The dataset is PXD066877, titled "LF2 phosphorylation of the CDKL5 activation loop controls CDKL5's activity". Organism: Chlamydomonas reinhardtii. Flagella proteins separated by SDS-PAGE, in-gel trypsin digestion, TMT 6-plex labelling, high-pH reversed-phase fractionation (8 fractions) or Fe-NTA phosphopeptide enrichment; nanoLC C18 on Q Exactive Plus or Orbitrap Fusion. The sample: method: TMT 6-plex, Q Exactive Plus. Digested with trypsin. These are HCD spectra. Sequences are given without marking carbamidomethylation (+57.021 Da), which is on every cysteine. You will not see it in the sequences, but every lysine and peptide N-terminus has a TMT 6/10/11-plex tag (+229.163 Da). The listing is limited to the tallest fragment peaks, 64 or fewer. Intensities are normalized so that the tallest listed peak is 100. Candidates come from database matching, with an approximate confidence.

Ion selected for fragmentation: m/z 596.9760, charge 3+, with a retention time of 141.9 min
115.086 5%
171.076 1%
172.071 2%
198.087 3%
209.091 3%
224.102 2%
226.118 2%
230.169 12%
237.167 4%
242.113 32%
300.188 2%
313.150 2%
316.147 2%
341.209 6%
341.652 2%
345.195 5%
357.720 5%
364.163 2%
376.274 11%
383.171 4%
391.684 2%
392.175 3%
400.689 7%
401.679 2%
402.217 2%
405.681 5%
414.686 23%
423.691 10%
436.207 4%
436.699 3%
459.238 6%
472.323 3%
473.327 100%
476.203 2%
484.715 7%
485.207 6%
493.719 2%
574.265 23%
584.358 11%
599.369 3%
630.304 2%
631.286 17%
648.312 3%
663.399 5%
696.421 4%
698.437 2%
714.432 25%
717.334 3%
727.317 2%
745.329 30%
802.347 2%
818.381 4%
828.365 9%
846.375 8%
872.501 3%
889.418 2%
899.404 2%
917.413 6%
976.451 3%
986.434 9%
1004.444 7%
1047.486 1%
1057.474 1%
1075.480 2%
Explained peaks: 376.274 y1 +K, 473.327 y2 +P, 237.167 y2^2, 714.432 y4 +P(ox)Q, 357.720 y4^2, 872.501 y6 +SA, 345.195 b1 +D, 402.217 b2 +G, 459.238 b3 +G, 574.265 b4 +D, 631.286 b5 +G, 745.329 b6 +N, 846.375 b7 +T, 917.413 b8 +A, 1004.444 b9 +S, 1075.480 b10 +A, 584.358 y3-NH3, 696.421 y4-H2O, 727.317 b6-H2O, 828.365 b7-H2O, 899.404 b8-H2O, 986.434 b9-H2O, 1057.474 b10-H2O, 717.334 a6, 818.381 a7, 889.418 a8, 976.451 a9, 1047.486 a10, 172.071 int(GN), 226.118 int(QP), 242.113 int(P(ox)Q), 313.150 int(AP(ox)Q), 230.169 intact tag
Rank 1: DGGDGNTASAP(ox)QPK (fair)
Measured neutral mass: 1787.906 Da